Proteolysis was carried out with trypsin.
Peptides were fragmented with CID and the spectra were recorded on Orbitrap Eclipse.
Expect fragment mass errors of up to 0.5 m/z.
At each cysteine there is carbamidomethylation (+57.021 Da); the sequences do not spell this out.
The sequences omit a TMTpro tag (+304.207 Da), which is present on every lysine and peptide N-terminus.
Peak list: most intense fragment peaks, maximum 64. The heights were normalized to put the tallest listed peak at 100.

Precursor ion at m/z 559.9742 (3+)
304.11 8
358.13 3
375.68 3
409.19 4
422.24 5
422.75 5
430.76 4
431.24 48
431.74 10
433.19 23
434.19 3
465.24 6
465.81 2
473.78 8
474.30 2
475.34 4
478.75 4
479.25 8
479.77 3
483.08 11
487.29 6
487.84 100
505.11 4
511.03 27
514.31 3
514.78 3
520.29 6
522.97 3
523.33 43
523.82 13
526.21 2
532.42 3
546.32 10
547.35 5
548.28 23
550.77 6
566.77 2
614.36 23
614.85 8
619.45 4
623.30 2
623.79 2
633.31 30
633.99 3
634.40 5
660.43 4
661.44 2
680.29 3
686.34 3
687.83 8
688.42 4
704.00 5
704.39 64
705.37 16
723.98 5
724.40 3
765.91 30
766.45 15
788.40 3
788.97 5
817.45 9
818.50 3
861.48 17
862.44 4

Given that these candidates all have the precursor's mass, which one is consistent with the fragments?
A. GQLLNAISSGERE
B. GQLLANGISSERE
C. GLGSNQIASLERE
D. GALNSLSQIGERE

C, GLGSNQIASLERE. Matched b and y ions by option: 3 for A, 4 for B, 12 for C and 9 for D.

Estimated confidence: 99%
Identified fragments:
304.11,y2
409.19,y7^2
431.24,b6^2
433.19,y3
434.19,y3 isotope
475.34,b2
487.84,b7^2
523.33,b8^2
532.42,b3
546.32,y4
614.36,b10-H2O^2
619.45,b4
633.31,y5
704.39,y6
705.37,y6 isotope
765.91,b12^2
817.45,y7
818.50,y7 isotope
861.48,b6
862.44,b6 isotope